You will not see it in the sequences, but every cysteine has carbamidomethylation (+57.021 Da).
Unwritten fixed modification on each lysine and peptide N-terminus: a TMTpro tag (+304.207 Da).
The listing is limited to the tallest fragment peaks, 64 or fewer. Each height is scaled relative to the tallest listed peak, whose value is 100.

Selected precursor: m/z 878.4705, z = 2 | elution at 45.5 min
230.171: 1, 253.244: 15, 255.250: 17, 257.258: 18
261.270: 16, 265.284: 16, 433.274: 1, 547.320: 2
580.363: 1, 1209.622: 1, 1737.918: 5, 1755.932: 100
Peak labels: 1755.932 -> precursor, 547.320 -> b2, 1209.622 -> y8, 580.363 -> y2, 433.274 -> b1
Sequence: QNPSTTNEEK
Match confidence: 0.90
Mods: only the fixed ones | Precursor error: -1.8 ppm | Bonds covered: 3 of 9 | Measured neutral mass: 1754.926 Da | Residues the ladder does not order: P3-E8, E9-K10

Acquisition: The specimen is from Cricetulus griseus. Experimental condition: run type: fraction series; strain: CHO-K1 GS; material: cells; extract: tryptic peptides, high pH reversed-phase fraction; fraction: fraction 1. The peptides result from digestion with trypsin. Source instrument: timsTOF Pro.